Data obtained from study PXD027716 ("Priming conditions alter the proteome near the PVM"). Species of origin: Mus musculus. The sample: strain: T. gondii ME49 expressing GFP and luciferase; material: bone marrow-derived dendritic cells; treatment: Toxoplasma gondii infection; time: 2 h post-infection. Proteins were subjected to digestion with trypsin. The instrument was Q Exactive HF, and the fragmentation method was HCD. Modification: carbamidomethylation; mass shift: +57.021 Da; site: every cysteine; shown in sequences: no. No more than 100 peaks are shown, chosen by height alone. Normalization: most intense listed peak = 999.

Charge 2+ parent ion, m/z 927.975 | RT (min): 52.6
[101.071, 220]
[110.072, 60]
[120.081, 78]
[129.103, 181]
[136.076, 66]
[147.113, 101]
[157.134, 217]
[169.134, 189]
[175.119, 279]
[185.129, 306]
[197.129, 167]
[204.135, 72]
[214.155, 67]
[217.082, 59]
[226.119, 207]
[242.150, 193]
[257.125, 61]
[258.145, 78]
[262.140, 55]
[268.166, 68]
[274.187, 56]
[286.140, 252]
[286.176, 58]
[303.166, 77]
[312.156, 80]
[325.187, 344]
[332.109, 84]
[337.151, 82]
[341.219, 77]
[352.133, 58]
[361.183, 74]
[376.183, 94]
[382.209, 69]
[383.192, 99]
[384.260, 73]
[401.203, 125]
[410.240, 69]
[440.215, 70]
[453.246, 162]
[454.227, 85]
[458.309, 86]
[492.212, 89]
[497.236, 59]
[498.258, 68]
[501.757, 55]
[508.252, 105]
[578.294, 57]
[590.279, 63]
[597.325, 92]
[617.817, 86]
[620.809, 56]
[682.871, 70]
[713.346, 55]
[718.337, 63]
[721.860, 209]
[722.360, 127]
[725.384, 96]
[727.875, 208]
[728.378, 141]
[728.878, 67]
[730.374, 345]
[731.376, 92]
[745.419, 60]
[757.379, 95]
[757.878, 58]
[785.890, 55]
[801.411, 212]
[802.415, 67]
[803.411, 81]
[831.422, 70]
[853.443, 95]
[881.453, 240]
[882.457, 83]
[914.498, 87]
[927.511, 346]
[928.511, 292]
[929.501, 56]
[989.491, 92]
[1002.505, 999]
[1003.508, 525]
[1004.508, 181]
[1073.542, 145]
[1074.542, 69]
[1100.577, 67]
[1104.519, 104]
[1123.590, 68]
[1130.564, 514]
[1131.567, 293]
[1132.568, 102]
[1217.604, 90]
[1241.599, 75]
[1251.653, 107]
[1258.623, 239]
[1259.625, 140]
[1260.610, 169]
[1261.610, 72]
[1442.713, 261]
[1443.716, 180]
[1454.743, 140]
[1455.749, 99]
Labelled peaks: 1002.505 y9; 1003.508 y9 13C; 1130.564 y11; 325.187 int. PVQ; 185.129 b2; 1131.567 y11 13C; 175.119 y1; 1258.623 y12; 101.071 immonium Q; 157.134 a2; 727.875 y14++; 226.119 int. GAP; 1004.508 y9 13C2; 453.246 int. PVQGA; 1073.542 y10; 728.378 y14++ 13C; 1259.625 y12 13C; 1454.743 y14; 401.203 b4; 1132.568 y11 13C2; 383.192 b4-H2O; 1455.749 y14 13C; 725.384 b7; 853.443 b9; 597.325 b6; 458.309 y4; 312.156 int. DPV; 1241.599 y12-NH3; 382.209 int. PVQG; 1074.542 y10 13C; 498.258 b5; 268.166 b3-H2O; 728.878 y14++ 13C2; 257.125 int. QGA; 745.419 y7; 286.176 b3; 274.187 y2; 620.809 y12-H2O++; 501.757 y9++
Plausible peptides:
- ALTDPVQGAPCSAEALVR [0.99]
Mods: only the fixed ones; Cleavages seen: 12 of 17; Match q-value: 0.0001; Protein match: Mucosa-associated lymphoid tissue lymphoma translocation protein 1 homolog (Malt1, Q2TBA3); Protein positions: 567-584; Protein's organism: Mus musculus; Precursor neutral mass: 1853.935 Da; Residues whose order the peaks leave open: A1-L2, P10-C11, S12-E14, A15-L16
Probably mixed in: VGEGPGVCWLAPEQTAGK [z=2] - 147.113 y1; 204.135 y2; 286.140 b3; 440.215 b5; 497.236 b6; 730.374 y7; 801.411 y8; 914.498 y9; 1100.577 y10; 1260.610 y11